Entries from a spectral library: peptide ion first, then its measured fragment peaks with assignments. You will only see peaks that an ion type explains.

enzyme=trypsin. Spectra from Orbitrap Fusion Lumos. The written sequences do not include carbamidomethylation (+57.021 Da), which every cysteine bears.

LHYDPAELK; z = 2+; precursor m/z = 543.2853
102.05(26) (imm(E))|110.07(220) (imm(H))|129.10(157) (y1-H2O)
130.09(101) (y1-NH3)|136.08(15) (imm(Y))|147.11(225) (y1)
169.10(35) (internal PA)|223.15(252) (a2)|242.19(34) (y2-H2O)
251.15(901) (b2)|260.20(303) (y2)|273.13(46) (internal HY-CO)
284.12(17) (internal DPA)|298.14(198) (internal PAE)|301.13(57) (internal HY)
371.23(65) (y3-H2O)|389.24(68) (y3)|411.22(122) (internal PAEL)
413.17(52) (internal DPAE)|414.21(157) (b3)|416.16(172) (internal HYD)
447.19(23) (internal YDPA)|460.28(27) (y4)|511.23(14) (b4-H2O)
529.24(203) (b4)|534.28(14) (precursor-H2O++)|539.32(32) (y5-H2O)
557.33(999) (y5)|626.29(18) (b5)|672.35(148) (y6)
697.33(71) (b6)|798.37(48) (a7)|817.41(12) (y7-H2O)
826.37(218) (b7)|835.42(739) (y7)|972.48(839) (y8)
Reliability: 99%

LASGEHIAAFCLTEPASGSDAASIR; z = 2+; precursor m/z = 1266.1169
110.07(174) (imm(H))|175.12(145) (y1)|216.10(63) (internal ASG)
223.15(98) (internal HI-CO)|230.11(40) (internal AAS)|251.15(86) (internal HI)
322.19(39) (internal HIA)|324.13(54) (internal GEH)|393.23(45) (internal HIAA)
411.16(113) (internal SGEH)|446.27(39) (y4)|458.22(45) (b5)
517.31(581) (y5)|567.29(403) (a6)|577.27(106) (b6-H2O)
595.28(890) (b6)|680.37(358) (a7)|690.36(69) (b7-H2O)
708.37(519) (b7)|751.40(44) (a8)|761.39(62) (b8-H2O)
776.39(51) (y8)|779.40(381) (b8)|850.44(270) (b9)
863.42(95) (y9)|969.51(48) (a10)|997.51(153) (b10)
1014.48(88) (y11-NH3)|1031.51(999) (y11)|1157.54(45) (b11)
1160.55(169) (y12)|1257.12(50) (precursor-H2O++)|1261.60(307) (y13)
1270.61(58) (b12)|1374.67(106) (y14)|1534.72(315) (y15)
1681.78(237) (y16)|1752.82(217) (y17)|2531.21(271) (precursor)
Reliability: 99%